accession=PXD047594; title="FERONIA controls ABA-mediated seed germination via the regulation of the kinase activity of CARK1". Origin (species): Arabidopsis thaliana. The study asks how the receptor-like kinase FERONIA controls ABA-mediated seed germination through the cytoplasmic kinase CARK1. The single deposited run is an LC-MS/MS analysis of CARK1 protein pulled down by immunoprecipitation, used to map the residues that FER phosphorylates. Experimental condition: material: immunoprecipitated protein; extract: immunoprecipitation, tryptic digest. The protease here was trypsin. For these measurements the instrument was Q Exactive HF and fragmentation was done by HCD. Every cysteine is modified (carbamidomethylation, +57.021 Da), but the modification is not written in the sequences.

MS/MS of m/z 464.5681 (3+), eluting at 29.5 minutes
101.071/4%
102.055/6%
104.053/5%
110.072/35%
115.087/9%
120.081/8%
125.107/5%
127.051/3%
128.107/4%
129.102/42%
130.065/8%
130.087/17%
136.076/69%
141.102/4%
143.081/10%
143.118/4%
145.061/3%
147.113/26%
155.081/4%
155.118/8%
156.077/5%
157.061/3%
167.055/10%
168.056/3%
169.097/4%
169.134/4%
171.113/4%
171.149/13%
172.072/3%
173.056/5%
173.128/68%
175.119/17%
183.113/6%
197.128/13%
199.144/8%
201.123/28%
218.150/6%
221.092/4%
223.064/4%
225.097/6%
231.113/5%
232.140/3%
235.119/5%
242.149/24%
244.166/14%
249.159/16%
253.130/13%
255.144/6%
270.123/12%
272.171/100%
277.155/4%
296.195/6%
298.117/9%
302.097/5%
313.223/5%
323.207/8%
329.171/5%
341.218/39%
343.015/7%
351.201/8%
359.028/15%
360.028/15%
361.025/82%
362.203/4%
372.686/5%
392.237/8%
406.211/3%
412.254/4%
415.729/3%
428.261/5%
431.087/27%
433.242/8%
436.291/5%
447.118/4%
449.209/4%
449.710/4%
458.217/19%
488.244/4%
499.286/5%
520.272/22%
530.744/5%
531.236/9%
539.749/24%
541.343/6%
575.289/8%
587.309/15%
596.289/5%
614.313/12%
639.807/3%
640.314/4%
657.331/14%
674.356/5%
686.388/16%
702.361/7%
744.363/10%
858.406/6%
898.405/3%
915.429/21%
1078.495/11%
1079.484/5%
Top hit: LSLYGNSHSAGSAK, 0.99
Chemical formula: C59H94N18O21 | Calculated mass: 1390.6841 Da | Mass error: -1.2 ppm | Peptide ends: one end was not made by the enzyme | Order not fixed by the main ion series: G11-S12
Explained peaks: 136.076 (immonium Y) | 173.128 (a2) | 129.102 (y1-18) | 110.072 (immonium H) | 201.123 (b2) | 147.113 (y1) | 539.749 (y11^2) | 520.272 (y6) | 915.429 (y10) | 458.217 (y10^2) | 130.087 (y1-17) | 657.331 (y7) | 1078.495 (y11) | 744.363 (y8) | 531.236 (y11-17^2) | 433.242 (y5) | 218.150 (y2) | 296.195 (b3-18) | 858.406 (y9) | 183.113 (b2-18) | 530.744 (y11-18^2) | 329.171 (y7^2) | 372.686 (y8^2) | 596.289 (y12^2) | 362.203 (y4) | 640.314 (y13^2 iso1) | 449.209 (y10-18^2) | 898.405 (y10-17) | 639.807 (y13^2)